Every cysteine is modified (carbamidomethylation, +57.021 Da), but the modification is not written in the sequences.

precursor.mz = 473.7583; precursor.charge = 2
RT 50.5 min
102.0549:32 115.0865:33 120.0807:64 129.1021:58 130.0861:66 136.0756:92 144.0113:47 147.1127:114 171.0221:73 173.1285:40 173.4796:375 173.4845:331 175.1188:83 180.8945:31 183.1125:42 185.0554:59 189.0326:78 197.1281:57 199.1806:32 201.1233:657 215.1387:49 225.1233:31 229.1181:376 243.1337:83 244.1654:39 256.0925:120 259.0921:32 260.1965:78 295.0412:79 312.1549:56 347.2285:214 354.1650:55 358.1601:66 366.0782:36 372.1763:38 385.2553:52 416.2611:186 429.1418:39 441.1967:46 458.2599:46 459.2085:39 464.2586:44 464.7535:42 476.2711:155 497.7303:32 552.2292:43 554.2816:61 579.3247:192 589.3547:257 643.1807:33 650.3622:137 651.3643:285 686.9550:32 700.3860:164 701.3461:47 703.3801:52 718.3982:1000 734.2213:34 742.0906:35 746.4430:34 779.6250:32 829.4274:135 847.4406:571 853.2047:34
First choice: VEELESLK
Match confidence: confident
PTMs: none; Chemical formula: C41H71N9O16; Theoretical neutral mass: 945.5019 Da; Share of listed intensity explained: 58%; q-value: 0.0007; Protein: Uncharacterized protein (CHLRE_08g363700v5, A0A2K3DGN7); Observed mass: 945.502 Da; Residues whose order the peaks leave open: none
What each peak is: 147.1127: y1, 260.1965: y2, 347.2285: y3, 476.2711: y4, 589.3547: y5, 718.3982: y6, 847.4406: y7, 229.1181: b2, 358.1601: b3, 129.1021: y1-H2O, 130.0861: y1-NH3, 458.2599: y4-H2O, 700.3860: y6-H2O, 829.4274: y7-H2O, 201.1233: a2, 464.7535: precursor-H2O^2, 215.1387: EL-CO internal, 225.1233: EL-H2O internal, 243.1337: EL internal, 259.0921: EE internal, 354.1650: EEL-H2O internal, 372.1763: EEL internal, 459.2085: ELES internal, 102.0549: Imm-E

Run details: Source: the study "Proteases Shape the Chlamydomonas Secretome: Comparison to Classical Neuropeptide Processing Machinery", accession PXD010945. The sample derives from Chlamydomonas reinhardtii. Soluble secretome of mating Chlamydomonas reinhardtii gametes (plus and minus mixed) was analysed to find proteases and cleaved extracellular matrix proteins such as pherophorins. Proteins were fractionated by SDS-PAGE gel slices and identified by LC-MS/MS. Runs are replicate secretome preparations without a comparison between conditions. The sample: material: soluble secretome of mating gametes; extract: SDS-PAGE gel slice, tryptic digest. Digestion: trypsin. Run on Orbitrap Fusion, fragmented with HCD.